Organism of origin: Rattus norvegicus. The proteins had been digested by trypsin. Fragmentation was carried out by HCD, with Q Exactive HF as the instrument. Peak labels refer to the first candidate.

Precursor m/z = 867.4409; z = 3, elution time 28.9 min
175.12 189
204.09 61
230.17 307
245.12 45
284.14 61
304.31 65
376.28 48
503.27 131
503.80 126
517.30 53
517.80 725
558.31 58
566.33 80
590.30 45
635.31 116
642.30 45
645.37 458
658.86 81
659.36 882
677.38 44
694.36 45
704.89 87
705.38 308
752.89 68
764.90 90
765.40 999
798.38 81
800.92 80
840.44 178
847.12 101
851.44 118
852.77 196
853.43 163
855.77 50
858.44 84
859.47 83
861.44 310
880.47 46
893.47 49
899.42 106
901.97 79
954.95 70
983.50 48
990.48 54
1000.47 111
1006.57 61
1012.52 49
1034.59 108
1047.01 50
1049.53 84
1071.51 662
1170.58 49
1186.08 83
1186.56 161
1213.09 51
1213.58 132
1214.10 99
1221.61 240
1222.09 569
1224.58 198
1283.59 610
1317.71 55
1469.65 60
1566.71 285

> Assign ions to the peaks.
175.12 is y1; 635.31 is y7; 798.38 is y8; 899.42 is y9; 1000.47 is y10; 1071.51 is y11; 1283.59 is y13; 642.30 is y13^2; 1566.71 is y15; 1049.53 is y18^2; 503.27 is b3; 590.30 is b4; 1034.59 is b6; 517.80 is b6^2; 566.33 is b7^2; 1317.71 is b8; 659.36 is b8^2; 765.40 is b10^2; 800.92 is b11^2; 851.44 is b12^2; 901.97 is b13^2; 983.50 is b14^2; 245.12 is y2-NH3; 861.44 is prec-H2O^3; 284.14 is internal-PW; 230.17 is intact tag

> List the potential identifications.
1. (tmt)-GSESSK(tmt)PWPDATTYGTGSASR, 99%